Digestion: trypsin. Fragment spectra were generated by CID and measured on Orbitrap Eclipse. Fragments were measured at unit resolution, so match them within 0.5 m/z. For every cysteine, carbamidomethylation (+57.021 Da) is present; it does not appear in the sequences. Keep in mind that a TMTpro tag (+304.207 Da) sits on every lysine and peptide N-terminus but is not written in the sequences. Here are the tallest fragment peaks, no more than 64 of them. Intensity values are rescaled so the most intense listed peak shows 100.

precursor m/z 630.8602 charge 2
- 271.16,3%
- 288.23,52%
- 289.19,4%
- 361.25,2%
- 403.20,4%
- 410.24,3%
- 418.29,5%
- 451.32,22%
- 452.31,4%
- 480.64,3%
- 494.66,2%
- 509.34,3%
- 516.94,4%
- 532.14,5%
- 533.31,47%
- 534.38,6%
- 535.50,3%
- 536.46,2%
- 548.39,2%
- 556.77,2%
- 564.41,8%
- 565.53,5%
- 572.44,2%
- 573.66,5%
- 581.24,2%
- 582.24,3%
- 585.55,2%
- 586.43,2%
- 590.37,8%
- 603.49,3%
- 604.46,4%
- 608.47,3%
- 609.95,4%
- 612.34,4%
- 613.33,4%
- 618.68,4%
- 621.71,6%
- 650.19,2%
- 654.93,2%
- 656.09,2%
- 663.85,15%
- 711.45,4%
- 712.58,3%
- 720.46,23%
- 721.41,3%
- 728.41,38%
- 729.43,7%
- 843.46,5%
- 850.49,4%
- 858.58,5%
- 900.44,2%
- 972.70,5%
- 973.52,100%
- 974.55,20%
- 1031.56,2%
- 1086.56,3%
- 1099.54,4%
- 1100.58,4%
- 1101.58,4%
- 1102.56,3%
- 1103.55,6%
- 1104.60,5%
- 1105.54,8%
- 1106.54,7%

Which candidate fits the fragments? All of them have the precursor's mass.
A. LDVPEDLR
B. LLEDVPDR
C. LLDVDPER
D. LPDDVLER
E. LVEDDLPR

Candidate A, LDVPEDLR. In terms of matched b and y ions, the counts are 10 for A, 3 for B, 3 for C, 3 for D and 4 for E.

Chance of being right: 98%
Ion assignments: 271.16 (y2-NH3) | 288.23 (y2) | 403.20 (y3) | 418.29 (b1) | 533.31 (b2) | 534.38 (b2 M+1) | 604.46 (a3) | 612.34 (y5-NH3) | 728.41 (y6) | 843.46 (y7) | 858.58 (b5) | 973.52 (b6) | 974.55 (b6 M+1) | 1086.56 (b7)